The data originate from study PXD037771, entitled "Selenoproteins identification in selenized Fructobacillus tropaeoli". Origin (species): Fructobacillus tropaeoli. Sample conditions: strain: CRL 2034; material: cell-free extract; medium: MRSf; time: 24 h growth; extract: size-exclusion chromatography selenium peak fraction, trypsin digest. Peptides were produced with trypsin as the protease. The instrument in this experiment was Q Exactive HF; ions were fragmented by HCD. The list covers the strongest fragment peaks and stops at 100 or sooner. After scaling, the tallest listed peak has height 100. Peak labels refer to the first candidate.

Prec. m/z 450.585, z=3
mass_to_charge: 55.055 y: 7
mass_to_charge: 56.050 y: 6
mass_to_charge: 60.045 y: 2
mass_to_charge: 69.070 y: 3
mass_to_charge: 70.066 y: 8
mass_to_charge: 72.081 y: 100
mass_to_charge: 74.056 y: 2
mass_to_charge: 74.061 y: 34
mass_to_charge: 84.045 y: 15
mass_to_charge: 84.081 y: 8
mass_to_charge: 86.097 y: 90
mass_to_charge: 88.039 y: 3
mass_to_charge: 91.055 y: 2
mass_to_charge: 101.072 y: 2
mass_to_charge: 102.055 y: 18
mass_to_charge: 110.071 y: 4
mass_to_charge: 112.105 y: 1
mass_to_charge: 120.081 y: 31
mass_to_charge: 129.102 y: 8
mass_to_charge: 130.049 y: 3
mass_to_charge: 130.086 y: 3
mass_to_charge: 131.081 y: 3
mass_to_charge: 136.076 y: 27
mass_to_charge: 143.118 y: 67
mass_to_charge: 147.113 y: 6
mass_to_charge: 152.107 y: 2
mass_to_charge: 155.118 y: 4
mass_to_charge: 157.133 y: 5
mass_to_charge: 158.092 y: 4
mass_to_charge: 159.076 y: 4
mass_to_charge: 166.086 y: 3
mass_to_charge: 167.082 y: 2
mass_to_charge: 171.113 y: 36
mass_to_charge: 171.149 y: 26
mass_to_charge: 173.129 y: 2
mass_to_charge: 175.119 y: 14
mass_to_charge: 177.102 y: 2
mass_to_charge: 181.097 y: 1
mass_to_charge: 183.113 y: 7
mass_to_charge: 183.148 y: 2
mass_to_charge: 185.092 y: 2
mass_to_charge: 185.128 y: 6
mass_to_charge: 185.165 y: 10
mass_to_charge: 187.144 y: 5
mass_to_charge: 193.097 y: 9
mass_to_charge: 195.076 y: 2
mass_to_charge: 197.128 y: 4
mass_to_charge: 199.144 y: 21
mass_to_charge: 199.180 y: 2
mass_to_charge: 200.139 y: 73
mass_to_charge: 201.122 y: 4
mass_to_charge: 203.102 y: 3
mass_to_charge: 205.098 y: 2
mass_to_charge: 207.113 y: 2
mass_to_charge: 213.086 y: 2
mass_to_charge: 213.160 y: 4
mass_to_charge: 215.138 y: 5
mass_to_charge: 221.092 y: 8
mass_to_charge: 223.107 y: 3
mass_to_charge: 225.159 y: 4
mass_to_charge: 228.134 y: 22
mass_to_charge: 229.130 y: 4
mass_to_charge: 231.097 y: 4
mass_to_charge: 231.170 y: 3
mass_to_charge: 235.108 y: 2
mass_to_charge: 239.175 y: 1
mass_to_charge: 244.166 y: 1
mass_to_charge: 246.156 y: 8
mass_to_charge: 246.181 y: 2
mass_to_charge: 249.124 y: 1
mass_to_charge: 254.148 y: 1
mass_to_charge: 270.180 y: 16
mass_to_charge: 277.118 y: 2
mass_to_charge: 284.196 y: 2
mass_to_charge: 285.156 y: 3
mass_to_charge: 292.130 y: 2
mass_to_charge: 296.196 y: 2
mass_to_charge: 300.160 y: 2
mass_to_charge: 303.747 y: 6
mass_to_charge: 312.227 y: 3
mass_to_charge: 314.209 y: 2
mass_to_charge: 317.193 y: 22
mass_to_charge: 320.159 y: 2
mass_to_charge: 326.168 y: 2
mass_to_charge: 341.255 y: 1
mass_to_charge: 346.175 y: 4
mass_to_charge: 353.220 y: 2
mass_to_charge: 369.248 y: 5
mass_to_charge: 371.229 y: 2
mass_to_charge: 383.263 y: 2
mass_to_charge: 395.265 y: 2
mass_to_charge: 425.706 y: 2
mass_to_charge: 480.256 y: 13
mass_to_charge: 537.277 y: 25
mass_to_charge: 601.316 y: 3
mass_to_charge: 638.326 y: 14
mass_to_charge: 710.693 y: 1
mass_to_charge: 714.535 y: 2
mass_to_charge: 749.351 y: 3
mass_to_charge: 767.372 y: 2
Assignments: y1 +R = 175.119, y2 +A = 246.156, y3 +A = 317.193, y4 +Y = 480.256, y5 +G = 537.277, y6 +T = 638.326, y7 +E = 767.372, b2 +AV = 171.113, b3 +V = 270.180, b4 +V = 369.248, y1-NH3 = 158.092, y2-NH3 = 229.130, y7-H2O = 749.351, y8-H2O++ = 425.706, a2 = 143.118, a4 = 341.255, int(TG-CO) = 131.081, int(TG) = 159.076, int(VV-CO) = 171.149, int(VL-CO) = 185.165, int(LT-CO) = 187.144, int(GY-CO) = 193.097, int(LT-H2O) = 197.128, int(VV) = 199.144, int(TE-CO) = 203.102, int(YA-CO) = 207.113, int(TE-H2O) = 213.086, int(VL) = 213.160, int(LT) = 215.138, int(GY) = 221.092, int(TE) = 231.097, int(YA) = 235.108, int(GYA) = 292.130, int(VLT-H2O) = 296.196, int(VVL) = 312.227, int(VLT) = 314.209, Imm-V = 72.081, Imm-T = 74.061, Imm-E-H2O = 84.045, Imm-L/I = 86.097, Imm-E = 102.055, Imm-Y = 136.076
Peptide call: AVVVLTETGYAAR
Est. probability: 99%
Modifications: none
Molecular formula: C60H100N16O19
Intensity explained: 68%
Bond coverage: 10 of 12
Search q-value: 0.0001
Protein match: Pyruvate kinase (FTRO_0020520, A0A3F3GXP2)
Protein positions: 374-386
Taxon: Fructobacillus tropaeoli
Measured neutral mass: 1348.733 Da